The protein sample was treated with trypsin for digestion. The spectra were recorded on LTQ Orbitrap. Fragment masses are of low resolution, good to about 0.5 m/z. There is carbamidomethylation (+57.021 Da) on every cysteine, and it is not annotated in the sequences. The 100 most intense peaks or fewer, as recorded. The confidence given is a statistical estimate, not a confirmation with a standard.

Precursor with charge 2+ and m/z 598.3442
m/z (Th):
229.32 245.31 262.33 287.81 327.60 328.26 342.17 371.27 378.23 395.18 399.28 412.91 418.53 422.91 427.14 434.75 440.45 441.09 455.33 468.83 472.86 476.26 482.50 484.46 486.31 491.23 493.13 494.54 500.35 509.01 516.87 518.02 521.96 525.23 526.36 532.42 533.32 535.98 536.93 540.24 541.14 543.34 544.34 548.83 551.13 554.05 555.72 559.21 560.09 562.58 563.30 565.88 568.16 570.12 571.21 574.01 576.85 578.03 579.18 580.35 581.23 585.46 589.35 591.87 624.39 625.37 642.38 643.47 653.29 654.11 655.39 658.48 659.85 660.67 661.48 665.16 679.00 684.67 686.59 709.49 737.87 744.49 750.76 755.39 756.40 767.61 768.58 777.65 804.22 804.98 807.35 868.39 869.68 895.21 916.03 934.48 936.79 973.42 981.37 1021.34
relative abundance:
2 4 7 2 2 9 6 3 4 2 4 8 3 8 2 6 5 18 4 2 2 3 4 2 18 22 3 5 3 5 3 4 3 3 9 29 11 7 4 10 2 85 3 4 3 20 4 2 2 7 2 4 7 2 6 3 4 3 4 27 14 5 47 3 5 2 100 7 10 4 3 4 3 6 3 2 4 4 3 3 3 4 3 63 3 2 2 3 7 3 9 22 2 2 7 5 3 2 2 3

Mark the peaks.
642.38: y6; 543.34: y5; 755.39: y7; 589.35: precursor-H2O 2+; 491.23: y9 2+; 868.39: y8; 441.09: b4; 486.31: y4; 653.29: b6; 328.26: b3; 526.36: a5 or y5-NH3; 643.47: y6 isotope; 934.48: b9; 399.28: y3; 654.11: b6 isotope; 525.23: y5-H2O; 756.40: y7 isotope; 544.34: y5 isotope

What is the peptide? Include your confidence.
1. VDLLIVGSHSR (0.99)

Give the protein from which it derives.
ER6 protein (Os01g0511100, Q7F6U8), residues 127 to 137.

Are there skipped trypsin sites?
No, none.

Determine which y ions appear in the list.
y3, y4, y5, y6, y7, y8 and y9.

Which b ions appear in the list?
b3, b4, b6 and b9.